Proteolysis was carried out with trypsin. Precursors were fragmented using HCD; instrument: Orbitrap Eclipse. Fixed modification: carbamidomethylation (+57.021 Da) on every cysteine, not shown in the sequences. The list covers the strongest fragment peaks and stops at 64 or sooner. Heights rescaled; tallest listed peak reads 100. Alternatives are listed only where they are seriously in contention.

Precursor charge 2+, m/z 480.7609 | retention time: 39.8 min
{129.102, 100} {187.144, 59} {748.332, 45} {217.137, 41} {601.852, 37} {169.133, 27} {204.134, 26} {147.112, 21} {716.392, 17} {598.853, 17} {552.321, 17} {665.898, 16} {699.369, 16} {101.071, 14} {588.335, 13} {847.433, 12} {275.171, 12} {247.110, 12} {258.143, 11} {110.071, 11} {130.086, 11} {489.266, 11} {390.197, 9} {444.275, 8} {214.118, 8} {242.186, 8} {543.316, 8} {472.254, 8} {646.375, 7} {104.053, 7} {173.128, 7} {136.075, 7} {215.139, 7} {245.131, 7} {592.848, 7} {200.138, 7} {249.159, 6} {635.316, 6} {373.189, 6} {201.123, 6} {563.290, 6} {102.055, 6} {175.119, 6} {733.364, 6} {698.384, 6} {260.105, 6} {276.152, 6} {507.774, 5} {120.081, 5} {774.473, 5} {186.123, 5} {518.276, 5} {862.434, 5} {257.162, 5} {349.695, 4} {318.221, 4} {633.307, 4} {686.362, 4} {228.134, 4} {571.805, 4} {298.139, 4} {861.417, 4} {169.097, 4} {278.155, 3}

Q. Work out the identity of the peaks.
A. 147.112 is y1 +K; 275.171 is y2 +Q; 390.197 is y3 +D; 489.266 is y4 +V; 588.335 is y5 +V; 716.392 is y6 +Q; 847.433 is y7 +M; 245.131 is b2 +IM; 373.189 is b3 +Q; 472.254 is b4 +V; 129.102 is y1-18; 130.086 is y1-17; 257.162 is y2-18; 258.143 is y2-17; 698.384 is y6-18; 699.369 is y6-17; 349.695 is y6-18^2; 217.137 is a2; 101.071 is immonium Q; 104.053 is immonium M

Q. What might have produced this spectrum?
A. IMQVVDQK - 99%

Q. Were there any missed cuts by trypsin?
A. No missed sites.

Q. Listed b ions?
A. b2, b3 and b4.

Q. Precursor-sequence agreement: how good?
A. Calc. m/z 480.7628, error -3.9 ppm.